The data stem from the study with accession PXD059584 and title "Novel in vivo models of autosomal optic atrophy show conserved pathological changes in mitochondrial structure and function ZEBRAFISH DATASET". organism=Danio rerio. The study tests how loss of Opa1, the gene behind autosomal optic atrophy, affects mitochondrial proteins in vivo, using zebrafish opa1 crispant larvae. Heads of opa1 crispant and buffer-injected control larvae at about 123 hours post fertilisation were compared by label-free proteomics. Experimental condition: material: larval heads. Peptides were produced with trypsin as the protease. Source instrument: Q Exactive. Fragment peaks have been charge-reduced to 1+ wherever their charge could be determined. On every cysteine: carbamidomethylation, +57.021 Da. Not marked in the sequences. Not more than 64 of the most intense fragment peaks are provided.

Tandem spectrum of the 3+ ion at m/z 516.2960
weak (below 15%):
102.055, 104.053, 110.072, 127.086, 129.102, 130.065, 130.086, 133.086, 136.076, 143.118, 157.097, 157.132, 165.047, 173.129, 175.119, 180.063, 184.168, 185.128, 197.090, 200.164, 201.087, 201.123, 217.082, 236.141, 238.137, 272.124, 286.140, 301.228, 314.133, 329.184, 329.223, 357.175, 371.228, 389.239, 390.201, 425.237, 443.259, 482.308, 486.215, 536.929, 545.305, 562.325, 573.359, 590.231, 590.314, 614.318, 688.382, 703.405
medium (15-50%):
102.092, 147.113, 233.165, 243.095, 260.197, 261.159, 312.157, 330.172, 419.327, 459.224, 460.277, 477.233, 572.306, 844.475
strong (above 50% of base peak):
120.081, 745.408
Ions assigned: 102.055 imm E, 120.081 imm F, 129.102 y(1)-H2O, 130.086 y(1)-NH3, 147.113 y(1), 157.097 internal VG, 157.132 internal IA-CO, 173.129 internal SL-CO, 185.128 internal IA, 201.087 internal AE, 201.123 internal SL, 217.082 internal ES, 233.165 a(2), 260.197 y(2), 261.159 b(2), 272.124 internal VGD, 286.140 internal GDI, 357.175 internal GDIA, 371.228 y(3)-H2O, 389.239 y(3), 390.201 b(3), 459.224 b(4)-H2O, 460.277 y(4), 477.233 b(4), 562.325 a(5), 572.306 b(5)-H2O, 573.359 y(5), 590.314 b(5), 688.382 y(6), 703.405 b(6), 745.408 y(7), 844.475 y(8)
Peptide call: FIESLIVGDIAELK
Estimated probability: 0.99
Next best: nothing close
Modified residues: none; Chemical formula: C72H119N15O22; Monoisotopic mass: 1545.8654 Da; Mass error: +0.5 ppm; Neutral mass: 1545.866 Da; Residues whose order the peaks leave open: F1-I2